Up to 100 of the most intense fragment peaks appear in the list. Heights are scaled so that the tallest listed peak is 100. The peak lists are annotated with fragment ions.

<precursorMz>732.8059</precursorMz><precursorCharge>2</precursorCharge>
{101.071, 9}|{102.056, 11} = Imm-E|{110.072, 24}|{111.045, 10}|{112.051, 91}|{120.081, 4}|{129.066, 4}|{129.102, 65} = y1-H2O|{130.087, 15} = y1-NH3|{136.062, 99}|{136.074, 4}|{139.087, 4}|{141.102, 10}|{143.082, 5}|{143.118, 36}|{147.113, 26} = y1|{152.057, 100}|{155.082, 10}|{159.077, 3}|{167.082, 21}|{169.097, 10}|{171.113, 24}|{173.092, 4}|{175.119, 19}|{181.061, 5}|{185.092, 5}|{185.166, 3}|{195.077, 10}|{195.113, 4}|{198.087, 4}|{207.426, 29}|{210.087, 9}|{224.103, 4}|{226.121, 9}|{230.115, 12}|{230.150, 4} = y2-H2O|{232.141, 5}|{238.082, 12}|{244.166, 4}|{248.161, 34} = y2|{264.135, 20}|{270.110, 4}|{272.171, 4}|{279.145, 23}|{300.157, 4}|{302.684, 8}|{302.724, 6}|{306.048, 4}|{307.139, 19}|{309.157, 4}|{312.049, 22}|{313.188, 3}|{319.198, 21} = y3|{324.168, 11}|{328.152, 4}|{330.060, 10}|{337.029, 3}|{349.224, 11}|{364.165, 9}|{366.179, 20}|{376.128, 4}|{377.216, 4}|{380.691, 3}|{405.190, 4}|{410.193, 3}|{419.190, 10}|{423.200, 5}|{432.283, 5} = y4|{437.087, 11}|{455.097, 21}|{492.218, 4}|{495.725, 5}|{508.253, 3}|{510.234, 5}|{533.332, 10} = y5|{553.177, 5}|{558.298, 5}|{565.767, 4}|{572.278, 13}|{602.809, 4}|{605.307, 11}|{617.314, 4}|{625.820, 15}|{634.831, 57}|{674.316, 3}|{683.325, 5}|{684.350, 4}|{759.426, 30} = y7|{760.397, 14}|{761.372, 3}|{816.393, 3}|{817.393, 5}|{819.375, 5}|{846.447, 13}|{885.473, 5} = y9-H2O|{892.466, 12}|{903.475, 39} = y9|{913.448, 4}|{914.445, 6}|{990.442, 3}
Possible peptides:
#1 (ac)-S(ph)S(ph)GKGSPETLATK (90%)
#2 S(ph)S(ph)GK(ac)GSPETLATK (10%)
PTMs: acetylation on the N-terminus, phosphorylation on S1 and phosphorylation on S2; Monoisotopic mass: 1463.5946 Da; Error: +1.8 ppm; Share of listed intensity explained: 20%; Cleavages seen: 7 of 12; From protein: Uncharacterized protein (NCU07191, Q7RZ13); Position in protein: 2-14; Taxon: Neurospora crassa; Precursor neutral mass: 1463.597 Da; Order taken from the database: S1-K4, G5-S6, P7-E8

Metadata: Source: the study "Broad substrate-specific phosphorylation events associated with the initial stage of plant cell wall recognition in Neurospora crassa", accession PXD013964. In terms of species, the sample is from Neurospora crassa. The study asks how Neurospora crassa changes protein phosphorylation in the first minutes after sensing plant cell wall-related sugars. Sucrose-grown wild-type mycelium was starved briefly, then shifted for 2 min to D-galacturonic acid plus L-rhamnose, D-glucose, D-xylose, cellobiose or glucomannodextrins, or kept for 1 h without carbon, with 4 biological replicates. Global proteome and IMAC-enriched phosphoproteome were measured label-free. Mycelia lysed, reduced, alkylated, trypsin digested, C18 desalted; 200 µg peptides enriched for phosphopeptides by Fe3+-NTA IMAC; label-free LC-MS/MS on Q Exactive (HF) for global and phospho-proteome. Experimental condition: strain: FGSC 2489; genotype: wild type; medium: Vogel's salts, pre-grown on 2% sucrose; treatment: cellobiose; dose: 0.5%; time: 2 minute; extract: IMAC phosphopeptide enrichment. Cleaved with trypsin.